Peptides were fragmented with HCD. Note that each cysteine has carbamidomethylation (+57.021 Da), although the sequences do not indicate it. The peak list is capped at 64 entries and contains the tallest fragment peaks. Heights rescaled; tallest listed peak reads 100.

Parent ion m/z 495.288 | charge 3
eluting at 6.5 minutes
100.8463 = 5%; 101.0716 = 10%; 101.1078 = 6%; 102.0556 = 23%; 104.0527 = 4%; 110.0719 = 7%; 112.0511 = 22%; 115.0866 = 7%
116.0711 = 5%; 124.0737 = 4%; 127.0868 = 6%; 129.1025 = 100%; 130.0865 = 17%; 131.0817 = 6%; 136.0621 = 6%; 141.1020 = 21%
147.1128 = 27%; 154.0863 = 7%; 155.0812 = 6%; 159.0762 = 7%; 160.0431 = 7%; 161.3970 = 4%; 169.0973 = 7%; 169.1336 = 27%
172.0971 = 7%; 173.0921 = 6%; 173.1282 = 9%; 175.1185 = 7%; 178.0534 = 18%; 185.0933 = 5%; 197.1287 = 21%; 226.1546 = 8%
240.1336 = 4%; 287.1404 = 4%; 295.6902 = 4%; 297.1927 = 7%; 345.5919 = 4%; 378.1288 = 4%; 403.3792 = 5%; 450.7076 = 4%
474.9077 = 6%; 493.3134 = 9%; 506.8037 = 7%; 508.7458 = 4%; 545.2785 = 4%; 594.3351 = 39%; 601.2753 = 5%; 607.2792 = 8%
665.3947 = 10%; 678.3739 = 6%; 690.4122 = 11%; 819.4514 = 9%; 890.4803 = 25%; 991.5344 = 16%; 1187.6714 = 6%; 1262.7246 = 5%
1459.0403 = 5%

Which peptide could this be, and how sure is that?
1) KPAPVTAESQKTVK (99%)

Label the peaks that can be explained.
147.1128 y1, 690.4122 y6, 819.4514 y7, 890.4803 y8, 991.5344 y9, 1187.6714 y11, 594.3351 y11++, 678.3739 y13++, 226.1546 b2, 297.1927 b3, 493.3134 b5, 665.3947 b7, 129.1025 y1-H2O, 130.0865 y1-NH3, 101.1078 a1, 101.0716 imm Q, 102.0556 imm E

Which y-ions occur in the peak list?
y1, y6, y7, y8, y9, y11 and y13.

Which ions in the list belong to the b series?
b2, b3, b5 and b7.

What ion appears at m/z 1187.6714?
m/z 1187.6714: y11, the last 11 residues (PVTAESQKTVK), charge 1+.

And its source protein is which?
Spermatogenesis-associated protein 31A1 (SPATA31A1, Q5TZJ5), residues 1181 to 1194; it is shared, with other genes numbering 6.